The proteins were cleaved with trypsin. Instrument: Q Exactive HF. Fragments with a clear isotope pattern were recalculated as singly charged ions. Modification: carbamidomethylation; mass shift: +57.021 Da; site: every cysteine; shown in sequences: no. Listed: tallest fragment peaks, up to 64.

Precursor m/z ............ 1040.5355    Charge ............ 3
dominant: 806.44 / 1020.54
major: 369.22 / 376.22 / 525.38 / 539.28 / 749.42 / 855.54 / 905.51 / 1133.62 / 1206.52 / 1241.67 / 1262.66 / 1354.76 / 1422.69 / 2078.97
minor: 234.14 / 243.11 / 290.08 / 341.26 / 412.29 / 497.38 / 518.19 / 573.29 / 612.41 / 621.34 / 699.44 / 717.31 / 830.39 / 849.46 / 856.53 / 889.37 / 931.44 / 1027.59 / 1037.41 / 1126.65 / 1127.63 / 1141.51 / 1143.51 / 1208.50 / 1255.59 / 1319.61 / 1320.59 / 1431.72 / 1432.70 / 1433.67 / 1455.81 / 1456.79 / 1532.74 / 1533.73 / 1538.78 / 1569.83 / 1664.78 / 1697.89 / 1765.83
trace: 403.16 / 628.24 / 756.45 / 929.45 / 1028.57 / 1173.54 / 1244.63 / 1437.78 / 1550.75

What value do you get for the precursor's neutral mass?
3118.585 Da, calculated as (m/z − 1.00728) × 3.

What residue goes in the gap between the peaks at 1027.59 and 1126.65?
The distance between the peaks is 99.06, which fits the residue mass of valine (V), 99.07.

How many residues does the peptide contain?
The peptide has 30 residues.

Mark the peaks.
234.14 -> y2; 243.11 -> int. NQ; 290.08 -> int. CE; 341.26 -> b3; 376.22 -> y4; 412.29 -> b4; 497.38 -> a5; 518.19 -> int. CEID; 525.38 -> b5; 539.28 -> y5; 612.41 -> b6; 621.34 -> b13++; 699.44 -> b7; 749.42 -> y7; 756.45 -> b8; 806.44 -> y8; 849.46 -> b17++; 855.54 -> b9; 905.51 -> y9; 1020.54 -> y10; 1027.59 -> b11; 1126.65 -> b12; 1133.62 -> y11; 1241.67 -> b13; 1262.66 -> y12; 1354.76 -> b14; 1422.69 -> y13; 1437.78 -> b15-H2O; 1455.81 -> b15; 1532.74 -> y14-H2O; 1533.73 -> y14-NH3; 1550.75 -> y14; 1664.78 -> y15; 1697.89 -> b17; 1765.83 -> y16

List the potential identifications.
KVIAISSGVGDVDLTNQCEIDVGPIYAASK (confidence 99%)

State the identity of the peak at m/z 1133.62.
At m/z 1133.62: y11, corresponding to the last 11 residues (IDVGPIYAASK), charge 1+.

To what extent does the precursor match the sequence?
The calculated m/z comes out at 1040.5358, for an error of -0.3 ppm.